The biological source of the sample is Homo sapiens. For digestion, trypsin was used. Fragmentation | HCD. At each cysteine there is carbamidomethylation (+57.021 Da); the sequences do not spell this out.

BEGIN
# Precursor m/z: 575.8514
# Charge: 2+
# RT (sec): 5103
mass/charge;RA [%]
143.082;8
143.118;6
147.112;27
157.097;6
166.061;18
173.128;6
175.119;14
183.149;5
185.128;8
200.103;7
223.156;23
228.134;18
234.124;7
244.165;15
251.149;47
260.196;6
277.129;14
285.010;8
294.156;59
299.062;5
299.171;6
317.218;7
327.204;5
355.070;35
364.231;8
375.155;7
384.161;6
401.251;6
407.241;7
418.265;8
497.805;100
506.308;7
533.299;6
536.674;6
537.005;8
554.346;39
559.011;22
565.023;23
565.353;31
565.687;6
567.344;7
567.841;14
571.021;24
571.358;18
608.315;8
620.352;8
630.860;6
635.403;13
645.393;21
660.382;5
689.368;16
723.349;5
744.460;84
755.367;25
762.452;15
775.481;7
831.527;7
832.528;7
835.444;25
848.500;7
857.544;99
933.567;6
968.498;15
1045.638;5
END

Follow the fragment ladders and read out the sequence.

Given a precursor m/z of 575.8514 and a charge of 2+, the neutral mass equals 1149.688 Da.

Start at 19.018 (water plus a proton) and follow the y series from the C-terminus:
y1 147.112: +128.094 = K
y2 260.196: +113.084 = L/I
y3 317.218: +57.022 = G
y4 418.265: +101.047 = T
y6 645.393: +227.128 = a mass that would fit A + R, or L/I + N, or Q + V
y7 744.460: +99.067 = V
y8 857.544: +113.084 = L/I
Last y -> MH+ (whole peptide): 293.15 = a mass that would fit H + R

Beginning at a proton (1.007), read the b ions from the N-terminus:
b 157.097: +156.090 = a mass that would fit R, or G + V
b 294.156: +137.059 = H
b 407.241: +113.085 = L/I
b 506.308: +99.067 = V
b 620.352: +114.044 = N

The complement of y 418.265 lies 113.09 from b 620.352: L/I

Reading, N- to C-terminus: (156.090 Da)HLVNLTGLK (unresolved stretches are given as masses). L = Leu or Ile.

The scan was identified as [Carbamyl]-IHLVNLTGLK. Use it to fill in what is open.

[Carbamyl]-I weighs 156.090, for the gap of 156.090.
Its calculated mass is 1149.687 Da, and the precursor gives 1149.688.

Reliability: near certain, 99%
Ion assignments: 497.81: y9++ | 857.54: y8 | 744.46: y7 | 294.16: b2 | 251.15: int HL | 147.11: y1 | 223.16: int HL-CO | 645.39: y6 | 228.13: int NL | 620.35: b5 | 418.27: y4 | 407.24: b3 | 317.22: y3 | 506.31: b4 | 157.10: b1 | 260.20: y2 | 327.20: int LVN